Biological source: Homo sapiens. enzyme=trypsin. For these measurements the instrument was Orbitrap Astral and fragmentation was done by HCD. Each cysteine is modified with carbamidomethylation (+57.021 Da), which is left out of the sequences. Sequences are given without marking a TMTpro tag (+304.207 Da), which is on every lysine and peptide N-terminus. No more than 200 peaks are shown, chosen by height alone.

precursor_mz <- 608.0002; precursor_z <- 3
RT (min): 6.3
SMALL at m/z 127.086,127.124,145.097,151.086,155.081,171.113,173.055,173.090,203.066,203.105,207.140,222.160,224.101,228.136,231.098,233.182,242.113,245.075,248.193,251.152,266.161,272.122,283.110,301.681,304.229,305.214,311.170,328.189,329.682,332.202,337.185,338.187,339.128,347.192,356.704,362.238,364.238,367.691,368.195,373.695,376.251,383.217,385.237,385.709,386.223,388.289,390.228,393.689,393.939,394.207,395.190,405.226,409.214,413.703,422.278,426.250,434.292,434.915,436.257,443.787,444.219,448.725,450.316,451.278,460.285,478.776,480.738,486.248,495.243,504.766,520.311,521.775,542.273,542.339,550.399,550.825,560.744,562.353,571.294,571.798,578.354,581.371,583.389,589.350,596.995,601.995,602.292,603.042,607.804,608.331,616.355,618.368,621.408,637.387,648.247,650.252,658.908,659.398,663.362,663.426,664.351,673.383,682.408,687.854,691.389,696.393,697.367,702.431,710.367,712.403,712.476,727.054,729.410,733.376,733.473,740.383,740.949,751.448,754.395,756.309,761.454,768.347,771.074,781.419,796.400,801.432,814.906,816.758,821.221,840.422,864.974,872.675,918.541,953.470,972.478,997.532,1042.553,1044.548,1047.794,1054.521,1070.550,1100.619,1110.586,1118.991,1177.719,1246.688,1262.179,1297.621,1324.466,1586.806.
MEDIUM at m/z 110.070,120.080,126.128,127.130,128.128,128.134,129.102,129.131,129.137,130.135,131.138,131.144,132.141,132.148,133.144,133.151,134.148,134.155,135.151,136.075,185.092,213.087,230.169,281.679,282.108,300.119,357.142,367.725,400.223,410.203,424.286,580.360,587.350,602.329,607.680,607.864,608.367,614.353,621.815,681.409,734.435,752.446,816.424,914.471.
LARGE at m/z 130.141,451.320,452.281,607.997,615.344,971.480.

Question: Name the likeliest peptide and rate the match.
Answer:
* FYPSDGVATEK, 99%

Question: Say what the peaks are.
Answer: 451.320 is y1 +K, 580.360 is y2 +E, 681.409 is y3 +T, 752.446 is y4 +A, 1110.586 is y8, 452.281 is b1 +F, 615.344 is b2 +Y, 712.403 is b3 +P, 914.471 is b5 +SD, 971.480 is b6 +G, 1070.550 is b7 +V, 434.292 is y1-NH3, 562.353 is y2-H2O, 281.679 is y2-H2O++, 332.202 is y3-H2O++, 734.435 is y4-H2O, 367.725 is y4-H2O++, 781.419 is b4-H2O, 953.470 is b6-H2O, 424.286 is a1, 587.350 is a2, 1042.553 is a7, 601.995 is precursor-H2O+++, 607.997 is precursor+++, 145.097 is internal-AT-CO, 155.081 is internal-AT-H2O, 171.113 is internal-VA, 173.055 is internal-DG, 173.090 is internal-AT, 185.092 is internal-PS, 203.066 is internal-SD, 213.087 is internal-TE-H2O, 228.136 is internal-GVA, 231.098 is internal-TE, 272.122 is internal-DGV, 282.108 is internal-PSD-H2O, 300.119 is internal-PSD, 357.142 is internal-PSDG, 120.080 is imm F, 136.075 is imm Y, 305.214 is tag ion, 126.128 is reporter, 127.124 is reporter, 127.130 is reporter, 128.128 is reporter, 128.134 is reporter, 129.131 is reporter, 129.137 is reporter, 130.135 is reporter, 130.141 is reporter, 131.138 is reporter, 131.144 is reporter, 132.141 is reporter, 132.148 is reporter, 133.144 is reporter, 133.151 is reporter, 134.148 is reporter, 134.155 is reporter, 135.151 is reporter, 283.110 is internal-PSD-H2O 13C, 602.329 is precursor-H2O+++ 13C, 608.331 is precursor+++ 13C, 682.408 is y3 13C, 972.478 is b6 13C

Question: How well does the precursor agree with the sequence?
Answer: By calculation the m/z is 608.0008, which means an error of -1.0 ppm.

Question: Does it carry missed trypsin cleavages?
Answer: No.

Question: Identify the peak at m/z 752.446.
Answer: That peak, m/z 752.446, is y4: the last 4 residues (ATEK), charge 1+.

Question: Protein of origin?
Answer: Transketolase (TKT, P29401), residues 446 to 456.